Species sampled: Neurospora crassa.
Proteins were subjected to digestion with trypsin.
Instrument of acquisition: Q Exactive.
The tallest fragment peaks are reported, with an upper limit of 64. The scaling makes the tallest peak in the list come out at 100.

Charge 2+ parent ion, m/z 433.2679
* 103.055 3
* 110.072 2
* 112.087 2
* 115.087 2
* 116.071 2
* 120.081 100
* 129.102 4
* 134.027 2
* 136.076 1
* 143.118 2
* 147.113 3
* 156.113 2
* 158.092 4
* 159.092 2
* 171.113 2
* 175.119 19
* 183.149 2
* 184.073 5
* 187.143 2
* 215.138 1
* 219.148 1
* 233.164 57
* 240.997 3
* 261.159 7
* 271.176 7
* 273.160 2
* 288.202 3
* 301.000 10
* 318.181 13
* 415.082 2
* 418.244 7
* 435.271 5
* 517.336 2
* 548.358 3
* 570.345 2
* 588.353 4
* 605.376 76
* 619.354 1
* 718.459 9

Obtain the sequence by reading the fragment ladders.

The precursor, m/z 433.2679 with charge state 2+, has neutral mass 864.521 Da.

With water plus a proton (19.018) as the starting point, the y ladder from the C-terminus reads:
y1 175.119: +156.101 = R
y2 288.202: +113.083 = L/I
y3 435.271: +147.069 = F
y4 548.358: +113.087 = L/I
y5 605.376: +57.018 = G
y6 718.459: +113.083 = L/I
Remaining mass between the last y ion and MH+: 147.07 = F

Beginning at a proton (1.007), read the b ions from the N-terminus:
b2 261.159: +260.152 = a gap that may be F + L/I (this step gives no order)
b3 318.181: +57.022 = G

The match is FIGLFLR (calculated mass 864.522 Da). The steps do not tell L from I, so the letters chosen there are not shown by the ladders.

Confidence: 0.99
Assigned peaks: 175.119 y1 | 288.202 y2 | 435.271 y3 | 548.358 y4 | 605.376 y5 | 718.459 y6 | 261.159 b2 | 318.181 b3 | 158.092 y1-NH3 | 271.176 y2-NH3 | 418.244 y3-NH3 | 588.353 y5-NH3 | 233.164 a2 | 143.118 internal IG-CO | 171.113 internal IG | 112.087 imm(R-NH3) | 120.081 imm(F)